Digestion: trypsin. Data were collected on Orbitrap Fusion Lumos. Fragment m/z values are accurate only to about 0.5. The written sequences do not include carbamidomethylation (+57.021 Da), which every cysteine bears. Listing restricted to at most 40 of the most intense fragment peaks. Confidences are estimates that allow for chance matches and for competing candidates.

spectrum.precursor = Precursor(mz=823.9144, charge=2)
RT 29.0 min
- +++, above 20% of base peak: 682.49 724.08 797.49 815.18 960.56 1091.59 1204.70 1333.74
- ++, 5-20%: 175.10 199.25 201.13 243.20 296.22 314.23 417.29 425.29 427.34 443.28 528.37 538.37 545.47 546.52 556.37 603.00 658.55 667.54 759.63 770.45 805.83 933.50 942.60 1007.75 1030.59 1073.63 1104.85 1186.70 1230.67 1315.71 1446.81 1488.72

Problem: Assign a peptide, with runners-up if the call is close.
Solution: EALELMYDHKIER (high, 99%)

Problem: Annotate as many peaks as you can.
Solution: y1 = 175.10, y3 = 417.29, y4 = 545.47, y5 = 682.49, y6 = 797.49, y7 = 960.56, y8 = 1091.59, y9 = 1204.70, y9^2 = 603.00, y10 = 1333.74, y10^2 = 667.54, y11 = 1446.81, y11^2 = 724.08, y12^2 = 759.63, b2 = 201.13, b3 = 314.23, b4 = 443.28, b5 = 556.37, b10 = 1230.67, y7-H2O = 942.60, y8-H2O = 1073.63, y9-H2O = 1186.70, y10-H2O^2 = 658.55, b3-H2O = 296.22, b4-H2O = 425.29, b5-H2O = 538.37, y10-H2O or a11 = 1315.71, p-H2O^2 = 815.18

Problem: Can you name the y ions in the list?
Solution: y1, y3, y4, y5, y6, y7, y8, y9, y10, y11 and y12.